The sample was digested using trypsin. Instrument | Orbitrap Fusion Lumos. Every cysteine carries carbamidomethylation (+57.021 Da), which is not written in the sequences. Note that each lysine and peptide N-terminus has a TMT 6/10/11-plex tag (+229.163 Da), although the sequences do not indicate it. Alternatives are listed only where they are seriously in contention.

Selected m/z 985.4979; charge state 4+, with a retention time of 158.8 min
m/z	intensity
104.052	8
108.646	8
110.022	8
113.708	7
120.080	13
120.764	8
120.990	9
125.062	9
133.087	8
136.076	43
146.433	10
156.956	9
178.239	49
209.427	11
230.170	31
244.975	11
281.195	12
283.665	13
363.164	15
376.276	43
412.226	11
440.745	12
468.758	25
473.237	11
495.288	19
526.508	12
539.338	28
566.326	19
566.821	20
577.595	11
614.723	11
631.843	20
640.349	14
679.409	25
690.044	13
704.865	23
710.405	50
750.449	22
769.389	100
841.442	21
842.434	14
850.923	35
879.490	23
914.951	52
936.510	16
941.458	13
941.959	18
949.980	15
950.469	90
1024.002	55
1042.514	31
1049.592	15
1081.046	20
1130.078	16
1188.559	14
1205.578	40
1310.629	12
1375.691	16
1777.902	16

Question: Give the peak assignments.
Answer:
  104.052 M immonium
  120.080 F immonium
  136.076 Y immonium
  230.170 tag ion
  283.665 b3++
  363.164 int. YQA
  376.276 y1
  468.758 b7++
  495.288 b2
  539.338 y2
  566.326 b3
  566.821 b9-H2O++
  640.349 b10++
  679.409 b4
  704.865 b11++
  710.405 y4
  750.449 b5
  769.389 b12++
  841.442 y5
  850.923 b13++
  879.490 b6
  914.951 b14++
  936.510 b7
  941.458 b15-H2O++
  941.959 b15-NH3++
  950.469 b15++
  1024.002 b16++
  1042.514 y7
  1049.592 b8
  1130.078 b18++
  1188.559 y8-NH3
  1205.578 y8
  1375.691 y10

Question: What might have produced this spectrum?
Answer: QHALAEGLTEEEYQAFLVYAAGIYSNMGNYK
Confidence in the match: confident, 99%

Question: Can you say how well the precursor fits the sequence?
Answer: The computed m/z is 985.4973; the error is therefore +0.6 ppm.

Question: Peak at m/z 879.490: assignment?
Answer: m/z: 879.490 | Ion: b6 | Description: the first 6 residues (QHALAE), charge 1+

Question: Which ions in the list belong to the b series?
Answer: b2, b3, b4, b5, b6, b7, b8, b10, b11, b12, b13, b14, b15, b16 and b18.

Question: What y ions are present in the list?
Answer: y1, y2, y4, y5, y7, y8 and y10.